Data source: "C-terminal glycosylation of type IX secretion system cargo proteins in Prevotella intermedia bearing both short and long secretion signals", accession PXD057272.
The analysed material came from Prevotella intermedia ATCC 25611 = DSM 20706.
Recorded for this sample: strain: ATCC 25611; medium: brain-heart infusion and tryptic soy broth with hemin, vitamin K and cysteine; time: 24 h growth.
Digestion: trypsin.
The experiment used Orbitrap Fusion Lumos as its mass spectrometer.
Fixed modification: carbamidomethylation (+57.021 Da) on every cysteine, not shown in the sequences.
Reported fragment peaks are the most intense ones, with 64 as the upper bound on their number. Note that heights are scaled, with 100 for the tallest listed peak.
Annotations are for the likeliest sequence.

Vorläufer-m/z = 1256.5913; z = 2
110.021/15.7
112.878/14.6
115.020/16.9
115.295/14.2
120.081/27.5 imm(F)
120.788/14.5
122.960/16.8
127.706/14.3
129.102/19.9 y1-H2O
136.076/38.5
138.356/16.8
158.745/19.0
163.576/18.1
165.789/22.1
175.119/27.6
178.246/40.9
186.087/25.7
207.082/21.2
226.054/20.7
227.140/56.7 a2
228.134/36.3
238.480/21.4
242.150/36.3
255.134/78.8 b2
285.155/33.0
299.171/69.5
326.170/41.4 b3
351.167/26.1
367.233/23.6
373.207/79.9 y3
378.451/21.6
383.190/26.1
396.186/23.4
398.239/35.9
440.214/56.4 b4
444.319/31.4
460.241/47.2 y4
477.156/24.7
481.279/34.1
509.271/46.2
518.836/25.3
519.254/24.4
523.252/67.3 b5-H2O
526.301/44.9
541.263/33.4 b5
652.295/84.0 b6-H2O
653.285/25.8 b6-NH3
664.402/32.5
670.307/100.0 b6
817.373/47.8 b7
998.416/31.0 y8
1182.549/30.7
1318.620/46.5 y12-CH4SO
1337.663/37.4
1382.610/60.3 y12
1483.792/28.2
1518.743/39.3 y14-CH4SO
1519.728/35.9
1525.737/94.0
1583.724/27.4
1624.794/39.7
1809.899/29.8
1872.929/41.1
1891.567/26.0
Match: (+26)-VEANTEFISIAEAIDM(ox)FESPEK
Assignment confidence: good
Lower-ranked matches: nothing close
Modified residues: an acetaldehyde adduct on the N-terminus and oxidation on M16; Theoretical neutral mass: 2511.1727 Da; Intensity explained: 41%; Cleavages seen: 10 of 21; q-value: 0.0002; Neutral mass: 2511.168 Da; Residues whose order the peaks leave open: V1-E2, I8-I10, A11-I14, D15-E18, P20-K22